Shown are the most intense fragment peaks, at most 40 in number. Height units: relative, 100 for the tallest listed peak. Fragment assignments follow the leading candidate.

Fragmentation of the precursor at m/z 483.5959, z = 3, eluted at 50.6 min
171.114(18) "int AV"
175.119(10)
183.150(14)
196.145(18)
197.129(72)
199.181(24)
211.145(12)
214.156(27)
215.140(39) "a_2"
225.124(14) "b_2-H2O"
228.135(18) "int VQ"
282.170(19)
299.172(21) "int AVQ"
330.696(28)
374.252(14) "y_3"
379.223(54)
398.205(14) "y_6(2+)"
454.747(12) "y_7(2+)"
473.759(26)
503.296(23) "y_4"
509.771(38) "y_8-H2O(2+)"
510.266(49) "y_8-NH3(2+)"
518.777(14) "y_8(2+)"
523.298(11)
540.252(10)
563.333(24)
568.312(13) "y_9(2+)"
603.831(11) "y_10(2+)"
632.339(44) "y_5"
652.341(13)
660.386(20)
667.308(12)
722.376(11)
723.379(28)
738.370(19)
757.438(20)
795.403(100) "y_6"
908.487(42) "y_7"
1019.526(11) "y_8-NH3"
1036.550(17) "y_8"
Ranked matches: {"ELAVQIYEEARK": "very high"}
Mods: none; Chemical formula: C64H105N17O21; Mass error: -0.8 ppm; Bond coverage: 8 of 11; Neutral mass: 1447.766 Da; Order taken from the database: E1-L2, A10-K12

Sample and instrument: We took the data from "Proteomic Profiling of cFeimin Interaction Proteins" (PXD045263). The sample under study is from Homo sapiens. The study searches for proteins that bind cFeimin in human skeletal muscle cells. Flag-tagged cFeimin was overexpressed by adenoviral infection in HSkMC cells, pulled down with anti-Flag beads after 48 h of differentiation, and two SDS-PAGE gel regions were analysed by mass spectrometry. Experimental condition: strain: HSkMC; material: skeletal muscle cells; genotype: overexpression of Flag-tagged cFeimin; treatment: adenoviral infection; bait Flag-cFeimin; time: 48 h differentiation; extract: anti-Flag (DYKDDDK) agarose pull-down; fraction: gel region 50-75 kDa. Proteins were cut into peptides with trypsin. Acquisition details: instrument Orbitrap Fusion, fragmentation HCD.